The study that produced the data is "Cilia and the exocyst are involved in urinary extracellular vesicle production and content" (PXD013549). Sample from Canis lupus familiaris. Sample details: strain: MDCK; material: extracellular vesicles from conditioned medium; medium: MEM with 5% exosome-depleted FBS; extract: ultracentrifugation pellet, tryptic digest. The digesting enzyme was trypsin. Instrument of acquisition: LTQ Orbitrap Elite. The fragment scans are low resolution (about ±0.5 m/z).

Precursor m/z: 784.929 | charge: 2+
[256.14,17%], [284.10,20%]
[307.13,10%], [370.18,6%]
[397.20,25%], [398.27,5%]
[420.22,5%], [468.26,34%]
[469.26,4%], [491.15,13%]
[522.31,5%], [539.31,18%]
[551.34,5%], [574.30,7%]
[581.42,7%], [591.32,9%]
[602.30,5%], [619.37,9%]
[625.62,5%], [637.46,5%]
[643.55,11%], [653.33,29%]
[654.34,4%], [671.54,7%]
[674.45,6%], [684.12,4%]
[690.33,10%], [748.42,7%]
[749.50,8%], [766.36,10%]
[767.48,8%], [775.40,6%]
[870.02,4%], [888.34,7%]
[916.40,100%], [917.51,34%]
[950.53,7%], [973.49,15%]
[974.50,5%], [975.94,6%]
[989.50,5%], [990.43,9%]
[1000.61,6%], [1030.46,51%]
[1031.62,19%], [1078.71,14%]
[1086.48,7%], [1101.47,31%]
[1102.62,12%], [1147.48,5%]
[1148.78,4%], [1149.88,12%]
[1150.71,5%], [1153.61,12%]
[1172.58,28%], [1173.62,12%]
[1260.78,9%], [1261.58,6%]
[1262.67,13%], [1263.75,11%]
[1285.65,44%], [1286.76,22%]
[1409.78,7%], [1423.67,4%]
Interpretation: (cam)-LILAANPEAQALC(cam)K (70%)
Observed mass: 1567.843 Da
Ion assignments:
- y2, 307.13
- y3, 420.22
- y4, 491.15
- y5, 619.37
- y6, 690.33
- y8, 916.40
- y9, 1030.46
- y10, 1101.47
- y10^2, 551.34
- y11, 1172.58
- y12, 1285.65
- y12^2, 643.55
- b2, 284.10
- b3, 397.20
- b4, 468.26
- b5, 539.31
- b6, 653.33
- b9, 950.53
- b12, 1262.67
- y5-17, 602.30
- b5-17, 522.31
- a2, 256.14
- b3 iso1, 398.27
- b4 iso1, 469.26
- b6 iso1, 654.34
- y8 iso1, 917.51
- y9 iso1, 1031.62
- y10 iso1, 1102.62
- y11 iso1, 1173.62
- b12 iso1, 1263.75
- y12 iso1, 1286.76